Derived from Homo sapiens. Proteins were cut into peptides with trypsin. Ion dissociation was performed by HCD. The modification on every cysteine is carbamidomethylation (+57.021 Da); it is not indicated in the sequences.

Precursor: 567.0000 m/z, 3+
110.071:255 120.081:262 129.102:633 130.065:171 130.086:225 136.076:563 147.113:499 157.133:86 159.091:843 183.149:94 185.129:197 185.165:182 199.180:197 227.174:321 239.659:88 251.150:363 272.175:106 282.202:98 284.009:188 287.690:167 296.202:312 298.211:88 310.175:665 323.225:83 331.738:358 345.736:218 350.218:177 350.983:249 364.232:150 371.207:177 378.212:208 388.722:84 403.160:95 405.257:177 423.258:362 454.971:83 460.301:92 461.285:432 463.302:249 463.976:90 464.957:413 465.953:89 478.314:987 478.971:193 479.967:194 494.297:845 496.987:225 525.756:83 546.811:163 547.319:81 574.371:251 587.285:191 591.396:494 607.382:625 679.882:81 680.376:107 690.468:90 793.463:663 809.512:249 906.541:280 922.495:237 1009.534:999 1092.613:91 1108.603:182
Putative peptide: KVLHLVSQ(deam)WIALYK
P(correct): 99%
PTMs: deamidation on Q8
Chemical formula: C83H131N19O19
Share of listed intensity explained: 73%
Bonds covered: 11 of 13
Protein match: Rap guanine nucleotide exchange factor 5 (RAPGEF5, Q92565)
Taxon: Homo sapiens
Observed mass: 1697.978 Da
Order not fixed by the main ion series: K1-L3
Fragment assignments: 147.113 y1, 310.175 y2, 423.258 y3, 494.297 y4, 607.382 y5, 793.463 y6, 922.495 y7, 1009.534 y8, 1108.603 y9, 679.882 y11 2+, 478.314 b4, 239.659 b4 2+, 591.396 b5, 296.202 b5 2+, 690.468 b6, 345.736 b6 2+, 906.541 b8, 1092.613 b9, 546.811 b9 2+, 129.102 y1-H2O, 130.086 y1-NH3, 388.722 y6-NH3 2+, 460.301 b4-H2O, 461.285 b4-NH3, 574.371 b5-NH3, 287.690 b5-NH3 2+, 157.133 internal IA-CO, 185.129 internal IA, 251.150 internal LH, 298.211 internal IAL, 350.218 internal VLH, 364.232 internal LHL, 371.207 internal WIA, 403.160 internal SQ(deam)W, 463.302 internal VLHL, 110.071 immonium H, 136.076 immonium Y, 159.091 immonium W